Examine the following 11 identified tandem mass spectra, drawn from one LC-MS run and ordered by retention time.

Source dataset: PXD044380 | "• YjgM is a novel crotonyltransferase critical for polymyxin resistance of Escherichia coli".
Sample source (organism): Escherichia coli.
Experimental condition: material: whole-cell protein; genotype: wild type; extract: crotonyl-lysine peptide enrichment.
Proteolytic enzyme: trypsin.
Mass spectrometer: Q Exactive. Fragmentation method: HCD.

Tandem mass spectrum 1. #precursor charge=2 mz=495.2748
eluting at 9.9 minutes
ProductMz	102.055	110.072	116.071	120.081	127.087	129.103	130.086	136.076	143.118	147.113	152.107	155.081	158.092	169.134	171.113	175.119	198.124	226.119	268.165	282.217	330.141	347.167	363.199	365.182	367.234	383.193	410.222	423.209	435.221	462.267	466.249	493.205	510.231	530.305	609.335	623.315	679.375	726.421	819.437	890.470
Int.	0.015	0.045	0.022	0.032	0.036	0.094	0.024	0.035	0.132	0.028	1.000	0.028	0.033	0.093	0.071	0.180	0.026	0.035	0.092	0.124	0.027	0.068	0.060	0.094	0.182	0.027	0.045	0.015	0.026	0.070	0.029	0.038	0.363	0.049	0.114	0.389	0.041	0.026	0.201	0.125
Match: VAK[Crotonyl]IYGDR
Confidence: 99%
PTMs: crotonylation on K3; Bond coverage: 6 of 7
Fragment assignments: y(1) = 175.119, y(3) = 347.167, y(4) = 510.231, y(5) = 623.315, y(6) = 819.437, y(6)++ = 410.222, y(7) = 890.470, b(2) = 171.113, b(3) = 367.234, y(1)-NH3 = 158.092, y(3)-NH3 = 330.141, y(4)-NH3 = 493.205, a(2) = 143.118, int. AK[Crotonyl] = 268.165, imm. Y = 136.076

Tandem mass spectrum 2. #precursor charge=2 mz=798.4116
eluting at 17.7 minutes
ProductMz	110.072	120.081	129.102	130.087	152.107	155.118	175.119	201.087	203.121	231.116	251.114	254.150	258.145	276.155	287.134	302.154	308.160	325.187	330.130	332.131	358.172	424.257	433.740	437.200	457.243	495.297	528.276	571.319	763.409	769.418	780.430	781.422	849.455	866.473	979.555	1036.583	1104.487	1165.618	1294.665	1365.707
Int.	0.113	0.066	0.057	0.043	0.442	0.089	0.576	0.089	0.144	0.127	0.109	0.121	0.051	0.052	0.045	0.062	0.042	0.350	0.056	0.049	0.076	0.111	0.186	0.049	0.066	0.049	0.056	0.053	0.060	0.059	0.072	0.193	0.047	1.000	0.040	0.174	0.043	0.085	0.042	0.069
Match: VMAEEGLPPK[Crotonyl]EATR
Confidence: 99%
PTMs: crotonylation on K10; Bond coverage: 8 of 13
Fragment assignments: y(1) = 175.119, y(6) = 769.418, y(7) = 866.473, y(7)++ = 433.740, y(8) = 979.555, y(9) = 1036.583, y(10) = 1165.618, y(11) = 1294.665, y(12) = 1365.707, b(2) = 231.116, b(3) = 302.154, y(7)-NH3 = 849.455, a(2) = 203.121, int. AE = 201.087, int. AEE = 330.130

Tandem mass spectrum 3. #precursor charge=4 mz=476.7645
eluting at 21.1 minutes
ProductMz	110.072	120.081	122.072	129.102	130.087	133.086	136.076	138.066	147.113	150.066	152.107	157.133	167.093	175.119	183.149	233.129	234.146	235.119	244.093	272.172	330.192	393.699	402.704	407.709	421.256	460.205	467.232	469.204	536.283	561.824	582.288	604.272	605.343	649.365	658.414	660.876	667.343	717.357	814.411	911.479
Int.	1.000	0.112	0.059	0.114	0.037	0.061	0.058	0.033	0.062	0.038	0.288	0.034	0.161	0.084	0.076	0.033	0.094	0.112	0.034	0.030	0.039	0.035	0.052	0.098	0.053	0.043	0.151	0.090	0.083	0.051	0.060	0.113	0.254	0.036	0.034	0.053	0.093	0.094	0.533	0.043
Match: DPQQIISGNEK[Crotonyl]VVRPR
Confidence: 90%
PTMs: crotonylation on K11; Bond coverage: 6 of 15
Fragment assignments: y(1) = 175.119, y(2) = 272.172, y(9)++ = 561.824, y(10)++ = 605.343, b(4) = 469.204, b(5) = 582.288

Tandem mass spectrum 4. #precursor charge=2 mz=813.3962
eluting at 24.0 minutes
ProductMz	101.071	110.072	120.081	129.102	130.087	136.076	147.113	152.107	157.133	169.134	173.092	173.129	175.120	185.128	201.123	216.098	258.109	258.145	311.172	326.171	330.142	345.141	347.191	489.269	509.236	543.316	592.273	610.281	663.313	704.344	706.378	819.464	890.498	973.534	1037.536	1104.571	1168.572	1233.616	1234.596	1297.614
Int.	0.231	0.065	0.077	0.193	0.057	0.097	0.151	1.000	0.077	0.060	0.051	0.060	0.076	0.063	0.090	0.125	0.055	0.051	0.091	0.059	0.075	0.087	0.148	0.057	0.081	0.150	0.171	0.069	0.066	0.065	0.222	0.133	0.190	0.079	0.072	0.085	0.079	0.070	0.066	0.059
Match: ISQEMM[Oxidation]ALYK[Crotonyl]AEK
Confidence: 95%
PTMs: oxidation on M6 and crotonylation on K10; Bond coverage: 10 of 12
Fragment assignments: y(1) = 147.113, y(3) = 347.191, y(4) = 543.316, y(5) = 706.378, y(6) = 819.464, y(7) = 890.498, y(8) = 1037.536, y(9) = 1168.572, y(10) = 1297.614, b(2) = 201.123, y(1)-H2O = 129.102, y(1)-NH3 = 130.087, y(2)-H2O = 258.145, y(8)-CH4SO = 973.534, y(9)-CH4SO = 1104.571, y(10)-CH4SO = 1233.616, y(11)-H2O++ = 704.344, b(3)-H2O = 311.172, a(2) = 173.129, int. SQE = 345.141, imm. Q = 101.071, imm. Y = 136.076

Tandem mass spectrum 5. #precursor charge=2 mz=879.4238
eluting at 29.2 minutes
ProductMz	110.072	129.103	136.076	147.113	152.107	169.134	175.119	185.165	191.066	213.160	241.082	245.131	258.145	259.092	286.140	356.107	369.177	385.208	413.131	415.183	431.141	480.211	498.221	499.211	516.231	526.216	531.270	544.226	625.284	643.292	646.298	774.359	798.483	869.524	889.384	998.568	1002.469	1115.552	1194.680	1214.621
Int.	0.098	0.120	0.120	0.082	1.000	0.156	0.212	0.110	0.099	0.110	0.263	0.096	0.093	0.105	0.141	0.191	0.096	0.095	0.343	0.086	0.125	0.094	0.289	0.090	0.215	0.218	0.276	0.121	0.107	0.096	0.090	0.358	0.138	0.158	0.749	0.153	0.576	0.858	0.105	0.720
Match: EEDGIVLIDQDK[Crotonyl]C[Carbamidomethyl]R
Confidence: 99%
PTMs: crotonylation on K12 and carbamidomethylation on C13; Bond coverage: 10 of 13
Fragment assignments: y(1) = 175.119, y(3) = 531.270, y(4) = 646.298, y(5) = 774.359, y(6) = 889.384, y(7) = 1002.469, y(8) = 1115.552, y(9) = 1214.621, b(2) = 259.092, b(4) = 431.141, b(5) = 544.226, b(6) = 643.292, b(2)-H2O = 241.082, b(3)-H2O = 356.107, b(4)-H2O = 413.131, b(5)-H2O = 526.216, b(6)-H2O = 625.284, a(5) = 516.231, int. IV-CO = 185.165, int. IV = 213.160, int. DGI = 286.140, int. DGIV = 385.208, int. EDGI = 415.183

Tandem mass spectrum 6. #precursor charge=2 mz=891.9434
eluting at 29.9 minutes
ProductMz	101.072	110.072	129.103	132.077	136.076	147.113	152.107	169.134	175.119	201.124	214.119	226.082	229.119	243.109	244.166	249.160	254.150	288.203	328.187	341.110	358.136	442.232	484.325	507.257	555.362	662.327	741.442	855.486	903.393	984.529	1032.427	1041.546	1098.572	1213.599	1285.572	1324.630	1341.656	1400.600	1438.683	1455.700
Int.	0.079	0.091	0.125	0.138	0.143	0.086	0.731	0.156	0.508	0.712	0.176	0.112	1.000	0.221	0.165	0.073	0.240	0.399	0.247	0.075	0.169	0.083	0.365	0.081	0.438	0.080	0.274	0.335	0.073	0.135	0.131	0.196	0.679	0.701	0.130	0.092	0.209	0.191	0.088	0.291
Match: DLVNQDGGENWAK[Crotonyl]IR
Confidence: 99%
PTMs: crotonylation on K13; Bond coverage: 13 of 14
Fragment assignments: y(1) = 175.119, y(2) = 288.203, y(3) = 484.325, y(4) = 555.362, y(5) = 741.442, y(6) = 855.486, y(7) = 984.529, y(8) = 1041.546, y(9) = 1098.572, y(10) = 1213.599, y(11) = 1341.656, y(12) = 1455.700, b(2) = 229.119, b(3) = 328.187, b(4) = 442.232, y(11)-NH3 = 1324.630, y(11)-H2O++ = 662.327, y(12)-NH3 = 1438.683, a(2) = 201.124, int. VN = 214.119, int. NQ = 243.109, int. NQD = 358.136, imm. Q = 101.072

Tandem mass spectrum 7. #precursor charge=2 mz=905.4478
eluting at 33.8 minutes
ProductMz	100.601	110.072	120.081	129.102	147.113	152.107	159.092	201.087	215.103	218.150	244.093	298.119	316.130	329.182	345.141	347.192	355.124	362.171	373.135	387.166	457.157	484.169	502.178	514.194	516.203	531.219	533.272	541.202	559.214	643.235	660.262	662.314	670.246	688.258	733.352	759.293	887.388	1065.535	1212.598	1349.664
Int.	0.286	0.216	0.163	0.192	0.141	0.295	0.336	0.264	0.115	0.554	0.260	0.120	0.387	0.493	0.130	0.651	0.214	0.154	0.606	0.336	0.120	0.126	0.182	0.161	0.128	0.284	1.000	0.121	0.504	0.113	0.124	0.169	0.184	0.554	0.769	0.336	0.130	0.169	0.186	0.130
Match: DVFVHFTAIQSNEFR
Confidence: 90%
PTMs: none; Bond coverage: 5 of 14
Fragment assignments: y(9) = 1065.535, y(9)++ = 533.272, y(10) = 1212.598, y(11) = 1349.664, b(2) = 215.103, b(3) = 362.171, imm. H = 110.072, imm. F = 120.081

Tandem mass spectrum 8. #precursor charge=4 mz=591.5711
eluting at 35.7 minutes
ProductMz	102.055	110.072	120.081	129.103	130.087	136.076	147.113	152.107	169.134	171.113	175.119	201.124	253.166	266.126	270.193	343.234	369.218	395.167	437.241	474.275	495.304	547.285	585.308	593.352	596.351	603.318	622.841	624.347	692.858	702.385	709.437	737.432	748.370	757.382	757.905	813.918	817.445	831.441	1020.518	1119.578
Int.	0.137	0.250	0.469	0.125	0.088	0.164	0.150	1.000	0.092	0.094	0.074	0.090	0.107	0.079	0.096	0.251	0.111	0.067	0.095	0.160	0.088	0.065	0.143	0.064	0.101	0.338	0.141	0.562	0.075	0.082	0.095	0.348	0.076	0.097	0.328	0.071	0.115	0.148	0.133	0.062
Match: LRPGAELLEGAHVGNFVEMK[Crotonyl]K
Confidence: 99%
PTMs: crotonylation on K20; Bond coverage: 14 of 20
Fragment assignments: y(1) = 147.113, y(2) = 343.234, y(3) = 474.275, y(4) = 603.318, y(5) = 702.385, y(8) = 1020.518, y(9) = 1119.578, y(12)++ = 692.858, y(13)++ = 757.382, y(14)++ = 813.918, b(2) = 270.193, b(5) = 495.304, b(6) = 624.347, b(7) = 737.432, b(7)++ = 369.218, b(12)++ = 622.841, b(15)++ = 757.905, b(16)++ = 831.441, y(1)-H2O = 129.103, y(1)-NH3 = 130.087, y(4)-H2O = 585.308, y(13)-H2O++ = 748.370, b(2)-NH3 = 253.166, b(3)-H2O++ = 175.119, a(6) = 596.351, a(7) = 709.437, int. GAH = 266.126, int. EGAH = 395.167, imm. E = 102.055, imm. H = 110.072, imm. F = 120.081

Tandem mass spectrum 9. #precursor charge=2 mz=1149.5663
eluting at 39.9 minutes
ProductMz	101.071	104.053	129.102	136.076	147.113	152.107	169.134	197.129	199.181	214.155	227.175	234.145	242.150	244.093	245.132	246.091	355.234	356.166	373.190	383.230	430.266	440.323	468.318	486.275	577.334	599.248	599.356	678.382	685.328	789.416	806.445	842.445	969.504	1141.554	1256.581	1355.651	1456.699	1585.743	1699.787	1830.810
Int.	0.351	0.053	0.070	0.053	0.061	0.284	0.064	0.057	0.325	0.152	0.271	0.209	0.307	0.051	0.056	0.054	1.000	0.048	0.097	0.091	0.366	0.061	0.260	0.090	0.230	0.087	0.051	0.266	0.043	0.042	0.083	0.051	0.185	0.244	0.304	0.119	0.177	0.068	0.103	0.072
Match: LIQLMNETVDGDYQTFK[Crotonyl]SK
Confidence: 99%
PTMs: crotonylation on K17; Bond coverage: 16 of 18
Fragment assignments: y(1) = 147.113, y(2) = 234.145, y(3) = 430.266, y(4) = 577.334, y(5) = 678.382, y(6) = 806.445, y(7) = 969.504, y(9) = 1141.554, y(10) = 1256.581, y(11) = 1355.651, y(12) = 1456.699, y(13) = 1585.743, y(14) = 1699.787, y(15) = 1830.810, b(2) = 227.175, b(3) = 355.234, b(4) = 468.318, b(5) = 599.356, b(7) = 842.445, y(1)-H2O = 129.102, y(6)-NH3 = 789.416, a(2) = 199.181, a(4) = 440.323, int. IQ-CO = 214.155, int. IQ = 242.150, int. NE = 244.093, int. LM = 245.132, int. MN = 246.091, int. QLM = 373.190, int. IQLM = 486.275, imm. Q = 101.071, imm. M = 104.053, imm. Y = 136.076

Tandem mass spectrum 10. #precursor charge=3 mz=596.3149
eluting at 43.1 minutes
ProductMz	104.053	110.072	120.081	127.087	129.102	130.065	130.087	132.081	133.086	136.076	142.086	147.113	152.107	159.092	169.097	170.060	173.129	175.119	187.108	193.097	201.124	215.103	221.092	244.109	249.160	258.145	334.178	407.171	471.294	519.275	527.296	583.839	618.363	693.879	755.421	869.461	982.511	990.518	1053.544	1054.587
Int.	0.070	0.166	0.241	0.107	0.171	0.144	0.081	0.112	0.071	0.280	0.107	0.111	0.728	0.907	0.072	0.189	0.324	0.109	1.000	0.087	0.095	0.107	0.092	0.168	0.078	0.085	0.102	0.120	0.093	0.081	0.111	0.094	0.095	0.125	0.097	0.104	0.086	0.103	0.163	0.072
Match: DVWGYIALNHFK[Crotonyl]QK
Confidence: 99%
PTMs: crotonylation on K12; Bond coverage: 9 of 13
Fragment assignments: y(1) = 147.113, y(3) = 471.294, y(4) = 618.363, y(5) = 755.421, y(6) = 869.461, y(8)++ = 527.296, y(9)++ = 583.839, y(11)++ = 693.879, b(2) = 215.103, y(1)-H2O = 129.102, y(1)-NH3 = 130.087, y(2)-NH3 = 258.145, a(2) = 187.108, int. GY-CO = 193.097, int. GY = 221.092, int. WG = 244.109, int. GYI = 334.178, int. WGY = 407.171, imm. H = 110.072, imm. F = 120.081, imm. Y = 136.076, imm. W = 159.092

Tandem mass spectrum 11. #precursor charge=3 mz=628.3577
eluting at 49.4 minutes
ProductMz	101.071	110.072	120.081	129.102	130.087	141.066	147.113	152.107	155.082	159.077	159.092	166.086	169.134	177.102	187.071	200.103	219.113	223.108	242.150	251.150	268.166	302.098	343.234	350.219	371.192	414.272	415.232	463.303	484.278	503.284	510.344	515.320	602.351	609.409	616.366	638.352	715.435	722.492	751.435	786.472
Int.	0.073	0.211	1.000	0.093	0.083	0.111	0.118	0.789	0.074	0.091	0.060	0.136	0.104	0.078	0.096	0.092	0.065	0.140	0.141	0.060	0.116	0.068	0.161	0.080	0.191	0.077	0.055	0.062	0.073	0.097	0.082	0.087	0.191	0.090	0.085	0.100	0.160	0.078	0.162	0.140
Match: IQELPGIFAQALSTAK[Crotonyl]K
Confidence: 99%
PTMs: crotonylation on K16; Bond coverage: 12 of 16
Fragment assignments: y(1) = 147.113, y(2) = 343.234, y(3) = 414.272, y(4) = 515.320, y(5) = 602.351, y(6) = 715.435, y(7) = 786.472, b(2) = 242.150, b(3) = 371.192, b(4) = 484.278, b(6) = 638.352, b(7) = 751.435, y(1)-H2O = 129.102, y(1)-NH3 = 130.087, int. PG = 155.082, int. AQ = 200.103, int. FA = 219.113, int. AK[Crotonyl] = 268.166, int. PGIF = 415.232, imm. Q = 101.071, imm. F = 120.081